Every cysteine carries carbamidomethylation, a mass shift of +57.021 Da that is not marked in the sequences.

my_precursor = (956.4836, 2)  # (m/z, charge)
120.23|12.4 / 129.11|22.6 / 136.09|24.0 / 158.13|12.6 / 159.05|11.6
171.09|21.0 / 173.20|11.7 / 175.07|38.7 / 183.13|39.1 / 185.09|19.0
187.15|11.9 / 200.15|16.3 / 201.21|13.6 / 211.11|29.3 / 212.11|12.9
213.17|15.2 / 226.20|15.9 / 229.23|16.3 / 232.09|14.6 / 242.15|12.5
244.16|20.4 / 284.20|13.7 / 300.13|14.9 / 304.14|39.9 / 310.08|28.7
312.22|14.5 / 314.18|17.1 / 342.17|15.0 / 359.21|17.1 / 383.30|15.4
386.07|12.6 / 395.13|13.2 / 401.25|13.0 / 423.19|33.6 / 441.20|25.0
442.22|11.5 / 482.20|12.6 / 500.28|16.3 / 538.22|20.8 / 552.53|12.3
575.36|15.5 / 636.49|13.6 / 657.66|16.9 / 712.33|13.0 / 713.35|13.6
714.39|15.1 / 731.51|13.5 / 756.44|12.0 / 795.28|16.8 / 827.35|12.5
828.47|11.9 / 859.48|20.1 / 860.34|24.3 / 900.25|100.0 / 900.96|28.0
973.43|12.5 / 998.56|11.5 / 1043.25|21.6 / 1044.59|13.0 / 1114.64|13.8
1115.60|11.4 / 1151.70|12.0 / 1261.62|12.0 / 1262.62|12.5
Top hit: LPPDLDFAALFHGVDER
Est. probability: 0.99
Runners-up: none found
Elemental formula: C88H130N22O26; Share of listed intensity explained: 32%; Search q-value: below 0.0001; Source protein: Peptidase M20 (MSMEG_4200, A0QZZ1); Protein positions: 408-424; Precursor neutral mass: 1910.953 Da
Peak assignments: 900.25 y16^2, 304.14 y2, 183.13 a2, 175.07 y1, 423.19 b4, 211.11 b2, 859.48 y7, 575.36 y5, 1114.64 y10, 395.13 a4, 712.33 y6, 1261.62 y11, 1115.60 y10+i

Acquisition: The origin of the sample is Mycolicibacterium smegmatis. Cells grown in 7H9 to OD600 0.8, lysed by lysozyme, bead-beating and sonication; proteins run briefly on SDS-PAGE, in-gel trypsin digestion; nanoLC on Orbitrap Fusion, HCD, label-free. Conditions of this sample: material: whole cells; medium: Middlebrook 7H9; time: mid-exponential phase (OD600 0.8); genotype: wild type. The enzyme used for digestion was trypsin. MS/MS acquired on Orbitrap Fusion. Low-resolution MS/MS; allow 0.5 m/z on fragment masses.